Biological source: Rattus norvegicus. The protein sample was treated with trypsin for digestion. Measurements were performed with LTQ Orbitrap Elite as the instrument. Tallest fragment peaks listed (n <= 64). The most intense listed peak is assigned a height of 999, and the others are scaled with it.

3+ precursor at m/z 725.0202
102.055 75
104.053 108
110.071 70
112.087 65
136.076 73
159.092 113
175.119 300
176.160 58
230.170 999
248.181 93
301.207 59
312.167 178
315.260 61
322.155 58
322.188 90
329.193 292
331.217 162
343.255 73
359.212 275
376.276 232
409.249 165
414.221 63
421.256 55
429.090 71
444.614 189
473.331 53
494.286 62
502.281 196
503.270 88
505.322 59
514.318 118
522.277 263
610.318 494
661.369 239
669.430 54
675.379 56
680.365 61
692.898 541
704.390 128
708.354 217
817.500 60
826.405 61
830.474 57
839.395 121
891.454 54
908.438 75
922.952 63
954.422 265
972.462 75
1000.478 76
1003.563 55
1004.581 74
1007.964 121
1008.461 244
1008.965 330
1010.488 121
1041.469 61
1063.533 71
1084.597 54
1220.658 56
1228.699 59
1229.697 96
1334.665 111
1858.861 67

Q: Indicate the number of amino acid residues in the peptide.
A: 14 amino acid residues.

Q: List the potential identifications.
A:
#1 [+229.1629]-EYWMDSEGEMK[+229.1629]PGR (99%)

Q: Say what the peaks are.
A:
230.170 → tag ion
610.318 → y9^2
175.119 → y1
329.193 → y3
359.212 → b1
954.422 → b5
522.277 → b2
708.354 → b3
502.281 → y7^2
312.167 → y3-NH3
409.249 → y5^2
331.217 → a1
839.395 → b4
159.092 → W immonium
1334.665 → y10
104.053 → M immonium
102.055 → E immonium
136.076 → Y immonium
112.087 → R-NH3 immonium
494.286 → a2
680.365 → a3
817.500 → y5
1003.563 → y7
669.430 → y4-NH3